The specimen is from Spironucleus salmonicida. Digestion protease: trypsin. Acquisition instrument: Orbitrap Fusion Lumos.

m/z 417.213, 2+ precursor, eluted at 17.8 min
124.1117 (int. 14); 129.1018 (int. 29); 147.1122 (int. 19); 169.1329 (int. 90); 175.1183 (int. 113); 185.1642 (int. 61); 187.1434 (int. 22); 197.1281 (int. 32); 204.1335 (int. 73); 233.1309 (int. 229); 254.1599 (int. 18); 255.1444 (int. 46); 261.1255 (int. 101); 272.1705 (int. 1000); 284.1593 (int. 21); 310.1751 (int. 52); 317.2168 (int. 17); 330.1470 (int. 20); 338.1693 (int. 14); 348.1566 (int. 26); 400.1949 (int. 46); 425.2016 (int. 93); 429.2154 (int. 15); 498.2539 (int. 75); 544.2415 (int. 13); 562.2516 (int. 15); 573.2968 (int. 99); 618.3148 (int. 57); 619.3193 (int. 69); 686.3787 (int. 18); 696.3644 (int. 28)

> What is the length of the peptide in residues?
7 residues in total.

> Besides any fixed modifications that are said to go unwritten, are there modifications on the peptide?
Yes. To report: oxidation on M1.

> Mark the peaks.
mz,ion
175.1183,y1 +R
272.1705,y2 +P
573.2968,y5 +SVD
686.3787,y6 +L
261.1255,b2 +M[Oxidation]L
348.1566,b3 +S
562.2516,b5 +VD
254.1599,y2-H2O
255.1444,y2-NH3
197.1281,b2-CH4SO
284.1593,b3-CH4SO
330.1470,b3-H2O
429.2154,b4-H2O
498.2539,b5-CH4SO
544.2415,b5-H2O
233.1309,a2

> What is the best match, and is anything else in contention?
- M[Oxidation]LSVDPR (99%)

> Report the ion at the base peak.
m/z 272.1705 is identified as y2, representing the last 2 residues (PR), charge 1+.

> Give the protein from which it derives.
Dpy-30 motif-containing protein (SS50377_16446, V6LSQ8), residues 496 to 502.